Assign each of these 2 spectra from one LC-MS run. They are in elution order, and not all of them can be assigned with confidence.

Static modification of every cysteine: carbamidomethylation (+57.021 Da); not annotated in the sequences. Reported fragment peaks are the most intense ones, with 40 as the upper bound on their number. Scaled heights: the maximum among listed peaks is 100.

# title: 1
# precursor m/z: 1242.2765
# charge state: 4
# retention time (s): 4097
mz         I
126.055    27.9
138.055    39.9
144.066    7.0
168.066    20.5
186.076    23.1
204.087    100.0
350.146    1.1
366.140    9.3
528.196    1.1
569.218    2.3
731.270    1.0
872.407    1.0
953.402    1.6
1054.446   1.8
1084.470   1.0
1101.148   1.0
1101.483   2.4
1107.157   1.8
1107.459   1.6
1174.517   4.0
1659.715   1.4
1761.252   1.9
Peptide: none found
Precursor neutral mass: 4965.077 Da

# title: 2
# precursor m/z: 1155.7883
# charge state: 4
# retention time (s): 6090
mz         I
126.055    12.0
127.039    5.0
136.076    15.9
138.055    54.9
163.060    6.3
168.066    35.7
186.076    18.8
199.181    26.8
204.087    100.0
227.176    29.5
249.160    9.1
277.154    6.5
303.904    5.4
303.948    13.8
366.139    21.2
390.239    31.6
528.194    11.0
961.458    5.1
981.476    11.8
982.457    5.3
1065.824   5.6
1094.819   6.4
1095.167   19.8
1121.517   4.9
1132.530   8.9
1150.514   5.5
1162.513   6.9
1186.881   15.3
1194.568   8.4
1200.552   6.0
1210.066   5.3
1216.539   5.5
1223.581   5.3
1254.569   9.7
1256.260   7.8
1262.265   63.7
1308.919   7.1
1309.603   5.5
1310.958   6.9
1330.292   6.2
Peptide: unassigned
Precursor neutral mass: 4619.124 Da

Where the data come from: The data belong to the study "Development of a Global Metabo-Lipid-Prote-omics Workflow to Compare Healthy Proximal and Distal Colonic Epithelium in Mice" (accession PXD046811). Origin (species): Mus musculus. Sample details: genotype: wild type; health: healthy. The peptides result from digestion with trypsin. Tandem mass spectra were obtained on Q Exactive HF-X by means of HCD fragmentation.